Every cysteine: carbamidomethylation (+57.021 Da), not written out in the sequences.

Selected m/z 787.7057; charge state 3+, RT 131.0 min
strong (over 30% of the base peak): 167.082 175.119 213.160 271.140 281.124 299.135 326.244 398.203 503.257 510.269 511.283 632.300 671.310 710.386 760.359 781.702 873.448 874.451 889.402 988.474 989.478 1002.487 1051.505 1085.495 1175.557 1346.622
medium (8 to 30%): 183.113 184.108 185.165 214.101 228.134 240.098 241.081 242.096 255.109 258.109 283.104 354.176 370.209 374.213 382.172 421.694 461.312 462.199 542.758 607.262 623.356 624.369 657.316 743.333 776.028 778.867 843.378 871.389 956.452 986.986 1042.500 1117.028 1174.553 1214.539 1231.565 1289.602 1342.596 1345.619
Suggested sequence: QMETVRDLEEQLEQEEQAR
Confidence: 99%
PTMs: none
Chemical formula: C95H157N29O39S
Monoisotopic mass: 2360.0914 Da
Error: +1.6 ppm
Explained intensity: 34%
Bonds covered: 11 of 18
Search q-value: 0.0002
Protein: Myosin-11 (nmy-1, Q20641)
Residues: 947-965
Annotated peaks: y1 at 175.12; b2-H2O at 242.10; y3 at 374.21; b7-H2O²⁺ at 421.69; y4 at 503.26; b9-H2O²⁺ at 542.76; y5 at 632.30; b11-H2O²⁺ at 671.31; y6-NH3 at 743.33; y6 at 760.36; precursor-H2O³⁺ at 781.70; y7-H2O at 871.39; y7 at 889.40; b8-NH3 at 956.45; y16²⁺ at 986.99; y8 at 1002.49; y17-H2O²⁺ at 1042.50; y17²⁺ at 1051.51; b9-NH3 at 1085.50; y18²⁺ at 1117.03; b10-NH3 at 1214.54; b10 at 1231.57; b11-NH3 at 1342.60

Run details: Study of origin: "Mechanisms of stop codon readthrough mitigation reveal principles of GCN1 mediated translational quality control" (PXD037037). Species listed for the study: Caenorhabditis elegans and Homo sapiens. Digestion protease: trypsin. The instrument in this experiment was Q Exactive HF; ions were fragmented by HCD.